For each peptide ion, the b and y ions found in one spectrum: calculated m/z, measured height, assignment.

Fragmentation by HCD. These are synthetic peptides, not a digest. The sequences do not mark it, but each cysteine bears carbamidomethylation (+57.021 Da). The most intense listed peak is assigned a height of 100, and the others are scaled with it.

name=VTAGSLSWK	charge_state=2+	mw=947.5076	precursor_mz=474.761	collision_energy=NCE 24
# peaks
849.4465 = 33 y8
748.3988 = 100 y7
677.3617 = 26 y6
620.3402 = 4 y5
616.3301 = 1 b7
533.3082 = 2 y4
529.2980 = 1 b6
425.2269 = 14 y8^2
420.2242 = 4 y3
416.2140 = 2 b5
374.7030 = 3 y7^2
333.1921 = 2 y2
329.1819 = 1 b4
310.6738 = 1 y5^2
272.1605 = 1 b3
201.1234 = 53 b2
147.1128 = 2 y1

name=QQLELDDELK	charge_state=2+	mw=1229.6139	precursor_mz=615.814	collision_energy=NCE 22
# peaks
1102.5626 = 3 y9
1084.5157 = 2 b9
974.5041 = 58 y8
971.4316 = 3 b8
861.4200 = 73 y7
842.3890 = 1 b7
732.3774 = 100 y6
727.3621 = 1 b6
619.2933 = 76 y5
612.3351 = 1 b5
551.7850 = 2 y9^2
504.2664 = 20 y4
499.2511 = 2 b4
487.7557 = 28 y8^2
389.2395 = 6 y3
370.2085 = 7 b3
260.1969 = 15 y2
257.1244 = 25 b2
147.1128 = 16 y1

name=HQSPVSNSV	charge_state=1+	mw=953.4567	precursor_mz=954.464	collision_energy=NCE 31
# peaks
837.3849 = 20 b8
817.4050 = 13 y8
750.3529 = 23 b7
689.3464 = 66 y7
636.3100 = 19 b6
602.3144 = 97 y6
549.2780 = 39 b5
406.1932 = 16 y4
353.1568 = 73 b3
266.1248 = 100 b2
205.1183 = 11 y2

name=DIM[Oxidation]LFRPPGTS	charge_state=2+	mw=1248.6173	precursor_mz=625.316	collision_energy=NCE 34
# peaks
1144.5819 = 2 b10
1043.5343 = 2 b9
1021.5135 = 22 y9
986.5128 = 1 b8
889.4600 = 1 b7
874.4781 = 80 y8
792.4073 = 15 b6
761.3940 = 100 y7
636.3062 = 1 b5
614.3256 = 45 y6
572.7946 = 2 b10^2
511.2604 = 4 y9^2
489.2378 = 5 b4
458.2245 = 69 y5
396.7073 = 1 b6^2
376.1537 = 66 b3
361.1718 = 10 y4
229.1183 = 32 b2
207.0975 = 6 y2
106.0499 = 6 y1
104.0524 = 1 imm M

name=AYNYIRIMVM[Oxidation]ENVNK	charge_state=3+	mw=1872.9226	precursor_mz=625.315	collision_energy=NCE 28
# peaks
1025.5237 = 2 b8
901.9500 = 7 y14^2
894.4832 = 4 b7
849.4135 = 6 y7
820.4184 = 100 y13^2
781.3992 = 3 b6
763.3969 = 31 y12^2
750.3451 = 7 y6
681.8652 = 28 y11^2
603.3097 = 5 y5
512.2140 = 1 b4
474.2671 = 5 y4
447.7452 = 1 b7^2
391.2032 = 3 b6^2
375.6762 = 1 y6^2
360.2242 = 3 y3
349.1506 = 7 b3
261.1557 = 9 y2
235.1077 = 17 b2
147.1128 = 8 y1

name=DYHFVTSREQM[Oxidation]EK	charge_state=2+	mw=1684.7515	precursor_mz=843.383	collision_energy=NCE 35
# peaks
1270.6096 = 16 y10
1123.5413 = 27 y9
1024.4728 = 28 y8
704.3379 = 21 y11^2
662.2933 = 18 b5
563.2249 = 35 b4
416.1565 = 100 b3
147.1128 = 27 y1

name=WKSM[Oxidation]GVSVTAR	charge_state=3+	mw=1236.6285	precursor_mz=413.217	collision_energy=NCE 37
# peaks
689.3940 = 7 y7
632.3726 = 2 y6
606.2704 = 3 b5
533.3042 = 100 y5
446.2722 = 26 y4
347.2037 = 63 y3
315.1815 = 2 b2
246.1561 = 16 y2
175.1190 = 58 y1
158.0944 = 17 b2^2

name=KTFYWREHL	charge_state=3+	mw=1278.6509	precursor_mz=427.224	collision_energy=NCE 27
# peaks
903.4471 = 75 y6
740.3839 = 71 y5
576.2853 = 79 y8^2
574.7855 = 42 b8^2
525.7614 = 52 y7^2
452.2272 = 33 y6^2
269.1608 = 23 y2
132.1019 = 100 y1

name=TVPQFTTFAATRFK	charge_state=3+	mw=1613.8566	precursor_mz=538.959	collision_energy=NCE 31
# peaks
1189.6365 = 25 y10
1042.5680 = 10 y9
941.5203 = 13 y8
840.4727 = 15 y7
707.8775 = 100 y12^2
693.4042 = 25 y6
659.3511 = 16 y11^2
622.3671 = 24 y5
595.3218 = 17 y10^2
551.3300 = 13 y4
420.7400 = 2 y7^2
347.2057 = 5 y6^2
311.6872 = 2 y5^2
294.1812 = 2 y2
276.1686 = 1 y4^2
201.1234 = 28 b2
147.1128 = 9 y1

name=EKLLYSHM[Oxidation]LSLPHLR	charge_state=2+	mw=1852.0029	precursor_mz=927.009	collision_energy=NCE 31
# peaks
1678.8986 = 4 b14
1482.7886 = 11 y12
1369.7045 = 43 y11
1331.7028 = 14 b11
1218.6188 = 4 b10
1206.6412 = 45 y10
1131.5867 = 4 b9
1119.6091 = 27 y9
1018.5026 = 7 b8
982.5502 = 19 y8
871.4672 = 15 b7
835.5148 = 35 y7
798.4399 = 41 y13^2
741.8979 = 17 y12^2
734.4083 = 8 b6
722.4308 = 37 y6
685.3559 = 13 y11^2
647.3763 = 14 b5
635.3987 = 19 y5
603.8242 = 6 y10^2
560.3082 = 6 y9^2
522.3147 = 100 y4
484.3130 = 21 b4
425.2619 = 4 y3
371.2289 = 41 b3
288.2030 = 7 y2
258.1448 = 19 b2
175.1190 = 33 y1

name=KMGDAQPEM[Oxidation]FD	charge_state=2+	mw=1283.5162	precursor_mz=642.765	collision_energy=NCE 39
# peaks
857.3822 = 31 b8
728.3396 = 7 b7
654.2440 = 10 y5
631.2868 = 100 b6
503.2282 = 14 b5
432.1911 = 25 b4
428.1486 = 20 y3
364.6734 = 5 b7^2
317.1642 = 8 b3
316.1471 = 4 b6^2
281.1132 = 67 y2
260.1427 = 8 b2
134.0448 = 24 y1

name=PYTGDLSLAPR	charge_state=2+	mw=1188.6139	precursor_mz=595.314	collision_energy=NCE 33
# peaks
1092.5684 = 32 y10
929.5051 = 100 y9
828.4574 = 35 y8
771.4359 = 11 y7
656.4090 = 34 y6
546.7878 = 2 y10^2
543.3250 = 23 y5
534.2195 = 8 b5
456.2929 = 7 y4
419.1925 = 3 b4
362.1711 = 11 b3
343.2088 = 10 y3
272.1717 = 14 y2
261.1234 = 45 b2
175.1190 = 16 y1